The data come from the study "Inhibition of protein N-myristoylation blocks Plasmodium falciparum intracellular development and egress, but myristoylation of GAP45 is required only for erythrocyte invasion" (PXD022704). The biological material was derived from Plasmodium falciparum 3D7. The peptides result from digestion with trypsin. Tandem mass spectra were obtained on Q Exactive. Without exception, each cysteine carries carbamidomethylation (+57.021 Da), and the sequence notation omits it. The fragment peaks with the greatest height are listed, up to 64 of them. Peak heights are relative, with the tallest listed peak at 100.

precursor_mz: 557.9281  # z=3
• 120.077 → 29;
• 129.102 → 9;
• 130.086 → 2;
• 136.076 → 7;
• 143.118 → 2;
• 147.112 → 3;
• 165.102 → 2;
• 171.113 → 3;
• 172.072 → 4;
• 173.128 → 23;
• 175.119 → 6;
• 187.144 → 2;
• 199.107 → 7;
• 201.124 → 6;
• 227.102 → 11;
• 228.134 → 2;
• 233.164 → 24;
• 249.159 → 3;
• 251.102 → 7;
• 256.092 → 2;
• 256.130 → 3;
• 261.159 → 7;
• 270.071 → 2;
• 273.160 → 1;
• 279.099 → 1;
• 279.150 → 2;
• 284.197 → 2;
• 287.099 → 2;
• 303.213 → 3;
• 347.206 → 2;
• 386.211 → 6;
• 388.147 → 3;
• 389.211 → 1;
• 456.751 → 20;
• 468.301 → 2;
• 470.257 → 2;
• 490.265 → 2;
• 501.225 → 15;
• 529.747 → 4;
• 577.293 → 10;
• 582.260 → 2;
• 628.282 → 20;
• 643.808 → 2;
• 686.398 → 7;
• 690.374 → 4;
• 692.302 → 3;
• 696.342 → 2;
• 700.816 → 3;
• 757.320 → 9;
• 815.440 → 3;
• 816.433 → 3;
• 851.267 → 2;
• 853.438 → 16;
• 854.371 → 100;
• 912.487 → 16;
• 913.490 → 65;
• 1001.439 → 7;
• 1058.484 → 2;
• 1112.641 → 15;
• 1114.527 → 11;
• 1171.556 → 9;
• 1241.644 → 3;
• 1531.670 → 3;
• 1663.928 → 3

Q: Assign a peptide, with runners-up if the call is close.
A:
1. NGDTIGIFPEGGSHDR (0.99)

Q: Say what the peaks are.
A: 172.072 = b2, 175.119 = y1, 270.071 = b3-NH3, 284.197 = internal-IGI, 287.099 = b3, 388.147 = b4, 501.225 = b5, 628.282 = y6, 757.320 = y7, 854.371 = y8, 1001.439 = y9, 1114.527 = y10, 1171.556 = y11

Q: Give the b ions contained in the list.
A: b2, b3, b4 and b5.

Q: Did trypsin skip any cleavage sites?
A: There are none.

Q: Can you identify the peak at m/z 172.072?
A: The identity of the m/z 172.072 peak is b2: the first 2 residues (NG), charge 1+.